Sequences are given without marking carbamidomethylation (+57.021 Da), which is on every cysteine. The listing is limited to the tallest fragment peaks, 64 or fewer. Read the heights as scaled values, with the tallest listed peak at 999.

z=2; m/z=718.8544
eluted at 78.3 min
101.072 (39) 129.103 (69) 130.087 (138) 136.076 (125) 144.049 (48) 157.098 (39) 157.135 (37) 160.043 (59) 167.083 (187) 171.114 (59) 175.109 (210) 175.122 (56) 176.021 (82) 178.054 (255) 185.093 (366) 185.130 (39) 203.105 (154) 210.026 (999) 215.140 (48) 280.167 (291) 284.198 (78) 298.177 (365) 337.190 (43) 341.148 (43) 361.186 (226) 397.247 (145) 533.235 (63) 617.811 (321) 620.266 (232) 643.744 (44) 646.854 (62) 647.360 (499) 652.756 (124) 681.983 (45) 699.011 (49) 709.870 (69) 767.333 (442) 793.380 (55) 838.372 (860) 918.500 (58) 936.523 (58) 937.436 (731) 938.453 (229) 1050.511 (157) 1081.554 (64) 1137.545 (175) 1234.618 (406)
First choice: TTPSIVAFSGDGER, high, 99%
Molecular formula: C61H97N17O23
Precursor error: -0.1 ppm
Bond coverage: 10 of 13
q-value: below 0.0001
Measured neutral mass: 1435.694 Da
Explained peaks:
101.072 (39)[?] 129.103 (69)[?] 130.087 (138)[?] 136.076 (125)[?] 144.049 (48)[?] 157.098 (39)[?] 157.135 (37)[?] 160.043 (59)[?] 167.083 (187)[?] 171.114 (59)[int. VA] 175.109 (210)[a2] 175.122 (56)[y1] 176.021 (82)[?] 178.054 (255)[?] 185.093 (366)[b2-18] 185.130 (39)[?] 203.105 (154)[b2] 210.026 (999)[?] 215.140 (48)[?] 280.167 (291)[int. PSI-18] 284.198 (78)[int. IVA] 298.177 (365)[int. PSI] 337.190 (43)[?] 341.148 (43)[?] 361.186 (226)[y3] 397.247 (145)[int. PSIV] 533.235 (63)[y5] 617.811 (321)[y12^2] 620.266 (232)[y6] 643.744 (44)[?] 646.854 (62)[?] 647.360 (499)[?] 652.756 (124)[?] 681.983 (45)[?] 699.011 (49)[?] 709.870 (69)[?] 767.333 (442)[y7] 793.380 (55)[?] 838.372 (860)[y8] 918.500 (58)[?] 936.523 (58)[?] 937.436 (731)[y9] 938.453 (229)[?] 1050.511 (157)[y10] 1081.554 (64)[?] 1137.545 (175)[y11] 1234.618 (406)[y12]

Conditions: The proteins were cleaved with trypsin. MS/MS acquired on Q Exactive.